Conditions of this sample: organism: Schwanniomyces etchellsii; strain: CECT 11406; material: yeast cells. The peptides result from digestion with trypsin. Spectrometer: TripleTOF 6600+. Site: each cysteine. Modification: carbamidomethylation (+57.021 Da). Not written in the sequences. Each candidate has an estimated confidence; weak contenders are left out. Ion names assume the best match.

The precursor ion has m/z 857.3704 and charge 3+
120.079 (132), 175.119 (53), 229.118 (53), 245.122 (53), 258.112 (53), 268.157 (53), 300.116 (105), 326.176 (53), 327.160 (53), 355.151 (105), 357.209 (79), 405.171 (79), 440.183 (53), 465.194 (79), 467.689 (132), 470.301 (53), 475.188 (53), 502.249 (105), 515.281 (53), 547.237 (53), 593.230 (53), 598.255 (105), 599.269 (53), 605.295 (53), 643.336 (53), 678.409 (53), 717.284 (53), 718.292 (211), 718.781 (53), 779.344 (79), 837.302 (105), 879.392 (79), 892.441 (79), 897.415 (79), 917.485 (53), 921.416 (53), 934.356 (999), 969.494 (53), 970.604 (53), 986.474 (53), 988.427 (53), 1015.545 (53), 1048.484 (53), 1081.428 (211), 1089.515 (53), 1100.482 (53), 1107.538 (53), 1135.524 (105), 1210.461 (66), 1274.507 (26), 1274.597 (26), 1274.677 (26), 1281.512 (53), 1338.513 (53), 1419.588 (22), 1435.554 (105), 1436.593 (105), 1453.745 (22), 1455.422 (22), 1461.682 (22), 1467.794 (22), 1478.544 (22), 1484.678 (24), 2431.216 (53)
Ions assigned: imm. F (120.079); y1+ (175.119); b3-H2O+ (300.116); b4+ (465.194); y7++ (467.689); y4+ (593.230); y12++ (718.292); b6+ (779.344); y6+ (837.302); y7+ (934.356); y8+ (1081.428); b9+ (1135.524); y9+ (1210.461); y10+ (1281.512); y11+ (1338.513); y12+ (1435.554)
Proposed peptide: STEFQWLGWPGAEFPEDECER, probability 0.99
Modifications: only the fixed ones
Formula: C115H156N28O38S
Theoretical neutral mass: 2569.0856 Da
Explained intensity: 50%
Order taken from the database: S1-F4, Q5-W6, L7-W9, E16-D17, E18-E20